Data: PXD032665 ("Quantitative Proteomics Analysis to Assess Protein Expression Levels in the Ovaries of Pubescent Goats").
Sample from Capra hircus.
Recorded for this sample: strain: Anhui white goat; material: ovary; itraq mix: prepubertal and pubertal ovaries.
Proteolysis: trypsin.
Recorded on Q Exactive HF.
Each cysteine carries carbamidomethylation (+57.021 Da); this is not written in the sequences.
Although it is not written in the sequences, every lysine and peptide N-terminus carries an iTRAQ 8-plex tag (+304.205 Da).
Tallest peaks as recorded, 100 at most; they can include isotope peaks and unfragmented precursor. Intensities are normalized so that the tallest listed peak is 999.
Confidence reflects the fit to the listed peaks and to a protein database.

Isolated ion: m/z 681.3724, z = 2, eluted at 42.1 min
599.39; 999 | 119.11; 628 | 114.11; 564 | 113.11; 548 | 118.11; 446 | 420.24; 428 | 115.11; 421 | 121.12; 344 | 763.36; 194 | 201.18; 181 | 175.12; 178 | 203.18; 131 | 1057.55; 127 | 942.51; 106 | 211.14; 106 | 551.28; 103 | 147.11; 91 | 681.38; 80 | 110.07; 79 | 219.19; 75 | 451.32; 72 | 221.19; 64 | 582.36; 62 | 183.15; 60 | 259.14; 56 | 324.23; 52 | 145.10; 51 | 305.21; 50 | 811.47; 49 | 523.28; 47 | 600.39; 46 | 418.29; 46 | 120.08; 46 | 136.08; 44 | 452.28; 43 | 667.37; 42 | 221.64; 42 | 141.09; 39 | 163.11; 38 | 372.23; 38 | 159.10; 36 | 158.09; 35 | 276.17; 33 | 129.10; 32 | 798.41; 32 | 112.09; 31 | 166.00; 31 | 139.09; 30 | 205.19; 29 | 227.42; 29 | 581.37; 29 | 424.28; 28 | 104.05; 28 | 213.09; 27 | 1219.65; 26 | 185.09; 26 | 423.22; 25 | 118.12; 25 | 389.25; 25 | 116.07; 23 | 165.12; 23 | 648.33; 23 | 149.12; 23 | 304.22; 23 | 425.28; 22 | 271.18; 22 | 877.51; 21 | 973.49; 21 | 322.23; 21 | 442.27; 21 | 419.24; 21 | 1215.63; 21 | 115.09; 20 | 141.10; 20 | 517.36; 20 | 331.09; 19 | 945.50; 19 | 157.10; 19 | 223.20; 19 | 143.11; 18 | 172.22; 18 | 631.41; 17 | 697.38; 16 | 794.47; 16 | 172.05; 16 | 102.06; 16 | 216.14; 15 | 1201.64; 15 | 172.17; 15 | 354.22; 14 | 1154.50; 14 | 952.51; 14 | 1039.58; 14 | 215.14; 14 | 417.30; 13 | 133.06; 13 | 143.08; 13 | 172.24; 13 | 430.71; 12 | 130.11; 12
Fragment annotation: 599.39 y5, 119.11 reporter, 114.11 reporter, 113.11 reporter, 118.11 reporter, 420.24 b1, 115.11 reporter, 121.12 reporter, 763.36 b4, 175.12 y1, 942.51 y8, 211.14 internal PL, 551.28 b2, 582.36 y5-NH3, 183.15 internal PL-CO, 259.14 y2-NH3, 324.23 internal PLL, 305.21 cleaved tag, 811.47 y7, 523.28 a2, 600.39 y5 iso1, 372.23 y3-NH3, 158.09 y1-NH3, 276.17 y2, 112.09 R-NH3 immonium, 581.37 y5-H2O, 104.05 M immonium, 213.09 internal PD, 185.09 internal PD-CO, 423.22 internal PDPL, 118.12 reporter, 389.25 y3, 648.33 b3, 425.28 internal PLLT, 973.49 b6, 945.50 a6, 697.38 y6-NH3, 215.14 internal LT
What it could be:
- DMPDPLLTR 99%
PTMs: only the fixed ones
Calculated mass: 1360.7327 Da
Error: -1.8 ppm
Bond coverage: 7 of 8
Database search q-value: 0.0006